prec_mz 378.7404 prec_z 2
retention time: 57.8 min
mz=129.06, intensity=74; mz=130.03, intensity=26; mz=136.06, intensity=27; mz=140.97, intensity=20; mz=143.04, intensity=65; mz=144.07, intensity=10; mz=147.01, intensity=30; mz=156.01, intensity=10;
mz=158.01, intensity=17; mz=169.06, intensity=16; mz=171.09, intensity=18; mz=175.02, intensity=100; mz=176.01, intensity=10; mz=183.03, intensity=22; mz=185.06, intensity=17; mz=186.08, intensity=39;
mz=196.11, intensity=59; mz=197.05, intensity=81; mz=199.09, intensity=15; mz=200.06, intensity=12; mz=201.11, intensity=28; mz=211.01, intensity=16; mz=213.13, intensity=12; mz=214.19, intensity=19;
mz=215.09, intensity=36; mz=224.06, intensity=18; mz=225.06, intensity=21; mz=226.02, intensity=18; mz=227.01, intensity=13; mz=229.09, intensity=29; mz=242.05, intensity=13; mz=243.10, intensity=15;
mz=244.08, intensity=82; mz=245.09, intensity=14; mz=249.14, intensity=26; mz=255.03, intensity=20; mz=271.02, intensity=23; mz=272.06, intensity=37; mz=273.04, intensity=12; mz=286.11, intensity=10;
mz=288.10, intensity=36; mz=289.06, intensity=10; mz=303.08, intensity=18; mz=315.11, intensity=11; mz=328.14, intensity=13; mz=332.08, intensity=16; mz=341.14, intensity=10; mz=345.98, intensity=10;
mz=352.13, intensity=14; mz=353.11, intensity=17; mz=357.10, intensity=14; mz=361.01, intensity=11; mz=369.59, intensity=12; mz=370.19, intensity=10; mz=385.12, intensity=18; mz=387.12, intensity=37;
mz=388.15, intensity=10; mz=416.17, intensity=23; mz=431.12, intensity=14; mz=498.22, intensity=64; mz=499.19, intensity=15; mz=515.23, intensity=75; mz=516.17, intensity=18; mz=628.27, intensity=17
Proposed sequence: RLATAPK
Estimated confidence: tentative, 45%
Alternatives: KKANAPK [doubtful, 10%]
The fragments do not clearly separate these candidates.
Observed mass: 755.466 Da
Peak annotations for the first candidate: a1 129.06 | y1 147.01 | a2 242.05 | y2 244.08 | y3 315.11 | b3 341.14 | parent-H2O^2 369.59 | y4 416.17

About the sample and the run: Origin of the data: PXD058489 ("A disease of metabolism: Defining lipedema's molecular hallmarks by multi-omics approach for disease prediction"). Sample source (organism): Homo sapiens. Proteins were digested with trypsin. Spectra were acquired on Orbitrap Fusion Lumos. Fragment masses are of low resolution, good to about 0.5 m/z.